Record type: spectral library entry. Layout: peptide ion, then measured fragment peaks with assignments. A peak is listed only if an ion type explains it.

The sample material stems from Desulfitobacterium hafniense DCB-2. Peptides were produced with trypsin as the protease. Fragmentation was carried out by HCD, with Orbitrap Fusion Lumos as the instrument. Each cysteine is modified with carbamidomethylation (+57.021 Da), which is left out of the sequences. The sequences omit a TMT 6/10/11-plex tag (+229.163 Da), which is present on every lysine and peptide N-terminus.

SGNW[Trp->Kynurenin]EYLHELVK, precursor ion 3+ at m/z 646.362
- 807.391 100 <b5>
- 970.455 75 <b6>
- 110.072 64 <Imm-H>
- 717.477 64 <y4>
- 588.434 60 <y3>
- 376.279 57 <y1>
- 475.349 47 <y2>
- 1083.540 44 <b7>
- 136.077 35 <Imm-Y>
- 854.538 31 <y5>
- 230.172 28 <whole tag>
- 942.460 27 <a6>
- 779.396 26 <a5>
- 678.347 25 <b4>
- 488.272 23 <b3>
- 267.111 20 <HE internal>
- 427.773 14 <y5^2>
- 1055.545 13 <a7>
- 675.828 12 <b9^2+i>
- 380.196 11 <LHE internal>
- 362.186 10 <LHE-H2O internal>
- 675.326 10 <b9^2>
- 239.116 9 <HE-CO internal>
- 699.467 9 <y4-H2O>
- 611.306 8 <b8^2+i>
- 374.227 8 <b2>
- 251.152 8 <LH internal>
- 610.804 8 <b8^2>
- 967.622 6 <y6>
- 249.100 5 <HE-H2O internal>
- 317.205 5 <b1>
How sure: 90%